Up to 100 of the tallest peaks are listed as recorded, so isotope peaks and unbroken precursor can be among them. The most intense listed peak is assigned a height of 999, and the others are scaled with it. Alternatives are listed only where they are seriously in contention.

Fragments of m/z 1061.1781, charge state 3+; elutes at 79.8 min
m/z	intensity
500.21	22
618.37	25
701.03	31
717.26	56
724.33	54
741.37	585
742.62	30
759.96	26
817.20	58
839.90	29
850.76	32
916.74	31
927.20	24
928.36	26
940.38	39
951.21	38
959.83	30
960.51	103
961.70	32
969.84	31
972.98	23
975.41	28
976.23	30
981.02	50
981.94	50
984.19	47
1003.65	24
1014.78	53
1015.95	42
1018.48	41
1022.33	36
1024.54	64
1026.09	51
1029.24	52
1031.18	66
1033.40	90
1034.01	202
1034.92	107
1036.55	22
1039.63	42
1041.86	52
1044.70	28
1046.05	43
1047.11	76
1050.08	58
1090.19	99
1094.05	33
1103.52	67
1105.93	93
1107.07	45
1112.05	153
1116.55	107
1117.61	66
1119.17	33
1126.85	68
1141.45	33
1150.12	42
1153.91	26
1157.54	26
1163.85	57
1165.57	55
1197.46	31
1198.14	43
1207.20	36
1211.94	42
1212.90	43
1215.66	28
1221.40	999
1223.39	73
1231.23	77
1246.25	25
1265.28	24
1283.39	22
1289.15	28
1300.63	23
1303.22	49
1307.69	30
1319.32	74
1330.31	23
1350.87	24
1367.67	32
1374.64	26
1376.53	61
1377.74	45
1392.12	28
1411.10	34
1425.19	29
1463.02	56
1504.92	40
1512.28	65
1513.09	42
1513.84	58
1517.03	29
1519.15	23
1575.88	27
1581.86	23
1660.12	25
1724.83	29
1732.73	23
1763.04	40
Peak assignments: 618.37 [b4] | 717.26 [b5] | 741.37 [y6] | 960.51 [b8] | 961.70 [b8 isotope] | 1033.40 [b17²⁺] | 1090.19 [b18²⁺] | 1116.55 [y9] | 1117.61 [y9 isotope] | 1221.40 [b20²⁺] | 1732.73 [b14]
Possible identities:
1. (+229.16)-TVGMVAGDEETYEVFADLFDPVIQER, carrying a sodium ion in place of a proton (+21.982 Da) at an undetermined site - 90%
Protein match: Creatine kinase U-type, mitochondrial (CKMT1A, P12532); Residues: 104-129; Organism: Homo sapiens; Neutral mass: 3180.512 Da

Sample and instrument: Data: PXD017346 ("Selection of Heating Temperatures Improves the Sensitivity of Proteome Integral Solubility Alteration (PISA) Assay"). The sample comes from Homo sapiens. Lysates reduced (TCEP), alkylated (iodoacetamide), SP3 on-bead Lys-C/trypsin digestion, TMT labelling, pooling, high-pH reversed-phase fractionation into 24 fractions; LC-MS/MS with FAIMS on Orbitrap Fusion. Recorded for this sample: material: cell line lysate. Cleavage enzyme: trypsin. The peptide ions were fragmented by CID; the mass spectrometer was Orbitrap Fusion. MS2 resolution: low (0.5 m/z tolerance).